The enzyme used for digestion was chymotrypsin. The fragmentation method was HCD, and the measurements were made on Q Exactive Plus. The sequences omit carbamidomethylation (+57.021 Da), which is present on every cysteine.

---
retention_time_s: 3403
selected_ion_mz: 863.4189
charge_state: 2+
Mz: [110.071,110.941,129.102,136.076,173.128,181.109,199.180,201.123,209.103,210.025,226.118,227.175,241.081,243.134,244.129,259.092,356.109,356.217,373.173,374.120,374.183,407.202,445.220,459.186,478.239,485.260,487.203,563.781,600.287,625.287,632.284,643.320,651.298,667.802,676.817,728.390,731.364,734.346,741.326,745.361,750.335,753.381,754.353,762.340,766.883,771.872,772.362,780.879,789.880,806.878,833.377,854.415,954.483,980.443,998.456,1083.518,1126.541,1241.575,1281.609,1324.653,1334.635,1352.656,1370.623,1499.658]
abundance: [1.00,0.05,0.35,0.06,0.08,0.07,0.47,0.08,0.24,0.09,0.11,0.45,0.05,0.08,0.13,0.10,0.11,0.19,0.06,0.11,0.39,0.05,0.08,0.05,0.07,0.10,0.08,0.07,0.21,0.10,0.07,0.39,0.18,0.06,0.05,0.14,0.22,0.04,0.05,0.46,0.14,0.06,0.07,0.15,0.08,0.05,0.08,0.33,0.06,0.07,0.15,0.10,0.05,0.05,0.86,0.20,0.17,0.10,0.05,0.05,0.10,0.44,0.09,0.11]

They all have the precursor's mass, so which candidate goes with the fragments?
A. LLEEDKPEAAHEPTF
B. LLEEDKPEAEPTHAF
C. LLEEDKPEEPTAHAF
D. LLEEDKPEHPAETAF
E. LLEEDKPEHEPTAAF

C; LLEEDKPEEPTAHAF.

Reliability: almost certain
Interpreted peaks:
110.07 → immonium H
181.11 → int AH-CO
199.18 → a2
209.10 → int AH
227.18 → b2
241.08 → int EE-H2O
243.13 → int LE
244.13 → int DK
259.09 → int EE
356.11 → int EED-H2O
356.22 → b3
373.17 → int EDK
374.12 → int EED
374.18 → y3
407.20 → int PTAH
445.22 → y4
478.24 → int PTAHA
485.26 → b4
487.20 → int LEED
563.78 → y10²⁺
600.29 → b5
625.29 → int PEEPTA
643.32 → y6
741.33 → y13-H2O²⁺
745.36 → b13²⁺
750.34 → y13²⁺
754.35 → y7-H2O
771.87 → b14-H2O²⁺
772.36 → y7
780.88 → b14²⁺
806.88 → y14²⁺
854.42 → precursor-H2O²⁺
954.48 → b8
980.44 → y9-H2O
998.46 → y9
1083.52 → b9
1126.54 → y10
1241.58 → y11
1281.61 → b11
1324.65 → a12
1334.64 → b12-H2O
1352.66 → b12
1370.62 → y12
1499.66 → y13